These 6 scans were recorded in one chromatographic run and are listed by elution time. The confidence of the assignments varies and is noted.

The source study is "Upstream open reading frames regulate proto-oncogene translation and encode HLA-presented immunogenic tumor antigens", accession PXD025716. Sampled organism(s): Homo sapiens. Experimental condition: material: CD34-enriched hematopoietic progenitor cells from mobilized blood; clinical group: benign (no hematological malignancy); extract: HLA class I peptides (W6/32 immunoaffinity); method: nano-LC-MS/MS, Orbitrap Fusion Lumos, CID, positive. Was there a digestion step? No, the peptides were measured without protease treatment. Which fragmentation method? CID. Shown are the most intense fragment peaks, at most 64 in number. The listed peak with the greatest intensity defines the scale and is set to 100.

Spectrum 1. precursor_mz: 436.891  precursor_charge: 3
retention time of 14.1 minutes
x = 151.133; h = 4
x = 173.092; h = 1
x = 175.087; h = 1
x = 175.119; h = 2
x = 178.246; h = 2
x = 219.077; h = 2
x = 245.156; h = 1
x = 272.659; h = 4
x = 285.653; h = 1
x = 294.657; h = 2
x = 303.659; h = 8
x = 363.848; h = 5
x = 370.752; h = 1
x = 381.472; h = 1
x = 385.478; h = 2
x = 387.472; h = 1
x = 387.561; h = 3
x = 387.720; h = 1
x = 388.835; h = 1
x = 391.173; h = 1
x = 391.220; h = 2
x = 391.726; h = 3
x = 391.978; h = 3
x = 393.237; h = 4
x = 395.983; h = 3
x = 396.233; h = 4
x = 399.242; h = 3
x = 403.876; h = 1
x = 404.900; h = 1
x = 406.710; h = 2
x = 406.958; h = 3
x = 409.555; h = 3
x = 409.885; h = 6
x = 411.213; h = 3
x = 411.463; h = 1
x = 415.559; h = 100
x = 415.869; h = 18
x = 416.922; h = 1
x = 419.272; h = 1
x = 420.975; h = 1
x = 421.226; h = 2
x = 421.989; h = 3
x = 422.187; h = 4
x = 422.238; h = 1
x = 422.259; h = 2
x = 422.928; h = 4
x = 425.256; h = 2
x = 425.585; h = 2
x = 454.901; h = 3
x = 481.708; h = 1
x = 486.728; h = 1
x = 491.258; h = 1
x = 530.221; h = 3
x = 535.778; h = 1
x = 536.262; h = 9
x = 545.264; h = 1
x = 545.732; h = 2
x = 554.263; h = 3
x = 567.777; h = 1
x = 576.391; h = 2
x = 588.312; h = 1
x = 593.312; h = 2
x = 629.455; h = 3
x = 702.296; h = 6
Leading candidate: RRM(+15.99)FGGPGTASR
How sure: probable, 90%
Modified residues: oxidation on M3 | Elemental formula: C53H89N21O16S | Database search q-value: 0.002 | Protein: Vimentin (VIM, P08670) | Residues: 12-23 | Measured neutral mass: 1307.651 Da
Peak assignments: 175.119: y1+ | 285.653: y6-H2O++ | 294.657: y6++ | 415.559: p-CH4SO+++ | 491.258: y5+ | 567.777: b11++ | 588.312: y6+

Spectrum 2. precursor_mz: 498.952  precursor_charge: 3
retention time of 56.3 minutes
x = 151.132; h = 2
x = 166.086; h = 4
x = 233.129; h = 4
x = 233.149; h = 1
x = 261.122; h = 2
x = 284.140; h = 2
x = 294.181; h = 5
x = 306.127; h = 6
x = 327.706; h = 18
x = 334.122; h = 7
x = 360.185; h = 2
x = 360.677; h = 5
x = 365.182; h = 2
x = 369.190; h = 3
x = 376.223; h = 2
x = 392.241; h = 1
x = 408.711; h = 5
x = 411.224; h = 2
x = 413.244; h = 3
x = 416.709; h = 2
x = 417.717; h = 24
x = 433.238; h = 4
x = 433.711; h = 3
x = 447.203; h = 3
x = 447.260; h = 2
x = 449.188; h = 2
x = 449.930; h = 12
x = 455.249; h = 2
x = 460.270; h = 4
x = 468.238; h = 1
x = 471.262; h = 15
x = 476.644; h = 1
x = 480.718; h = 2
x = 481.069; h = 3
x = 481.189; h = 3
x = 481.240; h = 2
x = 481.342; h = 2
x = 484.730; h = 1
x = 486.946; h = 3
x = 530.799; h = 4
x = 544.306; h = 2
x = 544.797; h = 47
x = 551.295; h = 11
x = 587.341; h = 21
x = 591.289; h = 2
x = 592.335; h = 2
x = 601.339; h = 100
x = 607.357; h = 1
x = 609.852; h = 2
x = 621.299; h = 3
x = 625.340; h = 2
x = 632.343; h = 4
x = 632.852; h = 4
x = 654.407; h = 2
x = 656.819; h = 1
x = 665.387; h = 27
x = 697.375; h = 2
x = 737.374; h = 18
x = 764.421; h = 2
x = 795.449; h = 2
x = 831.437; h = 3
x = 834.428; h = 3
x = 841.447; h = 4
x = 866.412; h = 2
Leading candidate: RRILDSAEFIKF
How sure: probable, 90%
Modified residues: none | Elemental formula: C69H111N19O18 | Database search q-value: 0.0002 | Protein: General transcription factor II-I (GTF2I, P78347) | Residues: 927-938 | Measured neutral mass: 1493.834 Da
Peak assignments: 166.086: y1+ | 294.181: y2+ | 327.706: b5++ | 471.262: b8++ | 544.797: b9++ | 592.335: b10-H2O++ | 601.339: b10++ | 654.407: b5+ | 665.387: b11++ | 795.449: b7-NH3+ | 841.447: y7+

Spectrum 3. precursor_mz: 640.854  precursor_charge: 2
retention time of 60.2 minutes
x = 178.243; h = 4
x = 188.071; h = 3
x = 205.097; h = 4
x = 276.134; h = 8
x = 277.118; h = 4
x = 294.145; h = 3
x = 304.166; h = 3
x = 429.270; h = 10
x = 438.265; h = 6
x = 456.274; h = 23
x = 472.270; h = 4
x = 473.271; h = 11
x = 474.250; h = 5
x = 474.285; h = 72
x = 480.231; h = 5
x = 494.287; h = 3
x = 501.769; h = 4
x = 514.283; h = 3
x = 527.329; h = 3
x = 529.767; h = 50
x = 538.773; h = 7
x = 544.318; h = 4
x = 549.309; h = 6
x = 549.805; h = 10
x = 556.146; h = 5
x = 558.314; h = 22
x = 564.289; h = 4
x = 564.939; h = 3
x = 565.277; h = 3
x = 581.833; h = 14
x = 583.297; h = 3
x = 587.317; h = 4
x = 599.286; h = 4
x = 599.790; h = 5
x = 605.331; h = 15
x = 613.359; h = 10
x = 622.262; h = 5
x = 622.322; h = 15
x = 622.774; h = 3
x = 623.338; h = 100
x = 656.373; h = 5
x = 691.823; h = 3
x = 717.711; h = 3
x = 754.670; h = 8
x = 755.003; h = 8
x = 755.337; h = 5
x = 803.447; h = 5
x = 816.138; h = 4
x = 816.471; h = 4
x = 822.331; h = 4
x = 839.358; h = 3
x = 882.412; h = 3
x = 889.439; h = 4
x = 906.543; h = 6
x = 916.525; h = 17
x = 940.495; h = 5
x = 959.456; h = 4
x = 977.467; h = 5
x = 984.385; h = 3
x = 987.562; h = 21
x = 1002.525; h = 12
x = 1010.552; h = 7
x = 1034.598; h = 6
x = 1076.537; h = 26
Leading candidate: KRIEEFLAQF
How sure: confident, 99%
Modified residues: none | Elemental formula: C60H93N15O16 | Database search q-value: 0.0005 | Protein: Origin recognition complex subunit 3 (ORC3, Q9UBD5) | Residues: 492-501 | Measured neutral mass: 1279.693 Da
Peak assignments: 276.134: y2-H2O+ | 277.118: y2-NH3+ | 294.145: y2+ | 494.287: b8++ | 527.329: b4+ | 549.309: b9-H2O++ | 549.805: b9-NH3++ | 558.314: b9++ | 656.373: b5+ | 803.447: b6+ | 916.525: b7+ | 987.562: b8+

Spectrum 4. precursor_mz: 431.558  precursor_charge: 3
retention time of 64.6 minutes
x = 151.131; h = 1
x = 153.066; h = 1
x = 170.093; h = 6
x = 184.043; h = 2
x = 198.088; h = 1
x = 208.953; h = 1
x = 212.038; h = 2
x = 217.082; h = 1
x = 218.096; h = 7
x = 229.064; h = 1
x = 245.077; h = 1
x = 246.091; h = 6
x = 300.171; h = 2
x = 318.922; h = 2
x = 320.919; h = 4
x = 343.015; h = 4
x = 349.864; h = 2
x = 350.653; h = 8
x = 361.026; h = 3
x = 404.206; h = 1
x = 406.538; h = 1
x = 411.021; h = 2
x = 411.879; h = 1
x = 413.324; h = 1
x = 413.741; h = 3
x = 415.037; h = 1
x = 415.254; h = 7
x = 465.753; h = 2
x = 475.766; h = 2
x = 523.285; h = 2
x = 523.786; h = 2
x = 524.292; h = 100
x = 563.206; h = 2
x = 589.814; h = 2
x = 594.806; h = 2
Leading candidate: NMPWFKGWKV
How sure: probable, 90%
Modified residues: none | Elemental formula: C64H89N15O12S | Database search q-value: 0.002 | Measured neutral mass: 1291.652 Da
Peak assignments: 218.096: a2+ | 229.064: b2-NH3+ | 246.091: b2+ | 349.864: y8+++ | 475.766: y7++ | 524.292: y8++ | 589.814: y9++

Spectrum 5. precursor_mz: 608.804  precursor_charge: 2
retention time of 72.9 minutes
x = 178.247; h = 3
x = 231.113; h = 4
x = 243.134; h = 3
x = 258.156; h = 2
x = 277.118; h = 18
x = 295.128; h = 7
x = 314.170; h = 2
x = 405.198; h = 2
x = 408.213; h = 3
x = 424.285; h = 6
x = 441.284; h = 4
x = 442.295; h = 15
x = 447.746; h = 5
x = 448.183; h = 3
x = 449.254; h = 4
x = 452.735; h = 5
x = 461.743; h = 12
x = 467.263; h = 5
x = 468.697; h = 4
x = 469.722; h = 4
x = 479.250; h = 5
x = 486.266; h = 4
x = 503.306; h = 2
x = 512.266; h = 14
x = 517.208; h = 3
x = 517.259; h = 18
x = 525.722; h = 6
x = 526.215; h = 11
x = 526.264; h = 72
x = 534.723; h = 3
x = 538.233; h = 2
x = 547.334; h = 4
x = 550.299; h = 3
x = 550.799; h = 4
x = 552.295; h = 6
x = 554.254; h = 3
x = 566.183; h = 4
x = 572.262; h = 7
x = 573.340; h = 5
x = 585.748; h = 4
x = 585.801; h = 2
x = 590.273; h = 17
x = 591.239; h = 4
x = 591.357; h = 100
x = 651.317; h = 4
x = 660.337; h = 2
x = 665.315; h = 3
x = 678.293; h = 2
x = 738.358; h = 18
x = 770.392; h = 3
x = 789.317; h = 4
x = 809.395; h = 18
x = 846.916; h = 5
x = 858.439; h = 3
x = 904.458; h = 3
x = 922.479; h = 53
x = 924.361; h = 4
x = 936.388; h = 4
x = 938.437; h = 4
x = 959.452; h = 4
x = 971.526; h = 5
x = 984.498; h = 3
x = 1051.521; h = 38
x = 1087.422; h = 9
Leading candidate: TRFFGEALEF
How sure: confident, 99%
Modified residues: none | Elemental formula: C58H81N13O16 | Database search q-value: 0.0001 | Protein: Zinc finger protein 592 (ZNF592, Q92610) | Residues: 235-244 | Measured neutral mass: 1215.593 Da
Peak assignments: 243.134: internal LE | 258.156: b2+ | 277.118: y2-H2O+ | 295.128: y2+ | 314.170: internal EAL | 405.198: b7++ | 408.213: y3+ | 452.735: b8-H2O++ | 461.743: b8++ | 479.250: y4+ | 517.259: b9-H2O++ | 526.264: b9++ | 552.295: b4+ | 665.315: y6+ | 738.358: b6+ | 809.395: b7+ | 922.479: b8+ | 959.452: y8+ | 1051.521: b9+

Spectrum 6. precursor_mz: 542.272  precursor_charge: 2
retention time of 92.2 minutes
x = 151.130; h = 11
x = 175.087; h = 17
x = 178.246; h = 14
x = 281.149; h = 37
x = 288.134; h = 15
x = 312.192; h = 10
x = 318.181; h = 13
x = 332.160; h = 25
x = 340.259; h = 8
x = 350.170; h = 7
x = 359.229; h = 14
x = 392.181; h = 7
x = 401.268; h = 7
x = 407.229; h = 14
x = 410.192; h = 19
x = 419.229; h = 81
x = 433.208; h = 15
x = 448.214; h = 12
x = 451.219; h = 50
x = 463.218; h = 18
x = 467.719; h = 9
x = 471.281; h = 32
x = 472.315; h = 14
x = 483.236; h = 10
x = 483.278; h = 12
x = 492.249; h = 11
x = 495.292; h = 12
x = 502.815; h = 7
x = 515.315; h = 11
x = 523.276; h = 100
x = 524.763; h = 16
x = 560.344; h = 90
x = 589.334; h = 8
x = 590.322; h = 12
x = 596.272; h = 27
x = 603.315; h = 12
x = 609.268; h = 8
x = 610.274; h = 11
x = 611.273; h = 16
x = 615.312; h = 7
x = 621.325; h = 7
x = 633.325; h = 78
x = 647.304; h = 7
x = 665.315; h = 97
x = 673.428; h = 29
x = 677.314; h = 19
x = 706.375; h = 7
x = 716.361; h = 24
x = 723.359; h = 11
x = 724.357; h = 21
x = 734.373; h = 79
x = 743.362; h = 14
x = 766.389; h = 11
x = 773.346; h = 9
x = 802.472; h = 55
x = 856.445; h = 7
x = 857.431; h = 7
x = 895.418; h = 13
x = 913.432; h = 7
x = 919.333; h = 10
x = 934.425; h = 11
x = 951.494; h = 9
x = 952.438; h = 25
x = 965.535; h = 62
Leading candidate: AVFDSLEGFV
How sure: likely, 75%
Measured neutral mass: 1082.529 Da
Peak assignments: 318.181: b3+ | 433.208: b4+ | 451.219: y4+ | 615.312: b6-H2O+ | 633.325: b6+ | 895.418: y8-H2O+ | 913.432: y8+